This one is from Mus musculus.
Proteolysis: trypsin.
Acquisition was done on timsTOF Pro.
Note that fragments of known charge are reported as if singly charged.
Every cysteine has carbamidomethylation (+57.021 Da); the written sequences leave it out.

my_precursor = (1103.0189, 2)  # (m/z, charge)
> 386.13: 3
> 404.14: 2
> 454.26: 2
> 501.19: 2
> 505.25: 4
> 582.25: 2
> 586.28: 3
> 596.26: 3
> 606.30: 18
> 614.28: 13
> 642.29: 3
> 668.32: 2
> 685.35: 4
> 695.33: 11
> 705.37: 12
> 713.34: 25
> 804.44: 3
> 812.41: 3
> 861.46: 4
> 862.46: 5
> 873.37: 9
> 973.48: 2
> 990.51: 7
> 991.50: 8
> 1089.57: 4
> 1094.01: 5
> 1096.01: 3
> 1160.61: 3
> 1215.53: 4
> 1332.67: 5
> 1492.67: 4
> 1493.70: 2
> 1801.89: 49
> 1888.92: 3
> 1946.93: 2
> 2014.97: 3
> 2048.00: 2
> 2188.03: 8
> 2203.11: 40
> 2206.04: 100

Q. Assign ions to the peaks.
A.
1801.89: y17
713.34: b8
606.30: y5
614.28: b7
705.37: y6
695.33: b8-H2O
873.37: b9
990.51: y9
1332.67: y13
1094.01: precursor-H2O++
1492.67: y14
685.35: a8
505.25: y4
1215.53: b13
1089.57: y10
861.46: y8
804.44: y7
642.29: internal-PLVCGD
1888.92: y18
1160.61: y11
596.26: b7-H2O
586.28: a7
386.13: b5-H2O
2014.97: y20-H2O
501.19: b6
973.48: y19++
404.14: b5

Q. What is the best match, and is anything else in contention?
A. GDSGSPLVCGDAVEGVVTWGSR
Probability correct: 0.99

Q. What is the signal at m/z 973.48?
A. You are looking at y19++ at m/z 973.48, which corresponds to the last 19 residues (GSPLVCGDAVEGVVTWGSR), charge 2+.